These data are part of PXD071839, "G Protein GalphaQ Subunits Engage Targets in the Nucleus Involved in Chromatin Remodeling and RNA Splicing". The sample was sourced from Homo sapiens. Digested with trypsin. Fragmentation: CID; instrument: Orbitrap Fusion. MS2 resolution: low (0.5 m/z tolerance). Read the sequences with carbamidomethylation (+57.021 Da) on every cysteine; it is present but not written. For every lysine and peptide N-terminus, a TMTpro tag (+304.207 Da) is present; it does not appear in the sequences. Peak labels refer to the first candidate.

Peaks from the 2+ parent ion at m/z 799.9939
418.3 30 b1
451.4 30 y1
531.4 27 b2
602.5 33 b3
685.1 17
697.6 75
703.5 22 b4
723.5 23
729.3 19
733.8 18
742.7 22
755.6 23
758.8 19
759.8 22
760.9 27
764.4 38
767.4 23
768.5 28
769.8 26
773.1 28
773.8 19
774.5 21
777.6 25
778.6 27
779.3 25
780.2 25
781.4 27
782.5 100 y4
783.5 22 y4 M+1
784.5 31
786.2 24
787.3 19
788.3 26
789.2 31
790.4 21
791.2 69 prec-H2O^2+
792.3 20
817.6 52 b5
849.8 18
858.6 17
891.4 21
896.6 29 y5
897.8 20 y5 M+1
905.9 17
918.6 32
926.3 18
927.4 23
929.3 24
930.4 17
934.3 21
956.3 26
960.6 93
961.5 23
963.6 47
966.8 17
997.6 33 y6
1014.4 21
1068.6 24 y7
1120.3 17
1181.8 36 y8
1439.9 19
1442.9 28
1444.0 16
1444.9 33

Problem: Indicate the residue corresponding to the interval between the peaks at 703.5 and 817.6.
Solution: gap=114.1; residue=asparagine (N); residue mass=114.0

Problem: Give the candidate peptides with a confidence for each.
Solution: {"LLATNPSFK": "99%"}

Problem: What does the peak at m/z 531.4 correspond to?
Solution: The ion observed at m/z 531.4 is b2. It represents the first 2 residues (LL), charge 1+.

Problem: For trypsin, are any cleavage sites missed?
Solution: It has none.

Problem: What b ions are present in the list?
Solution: b1, b2, b3, b4 and b5.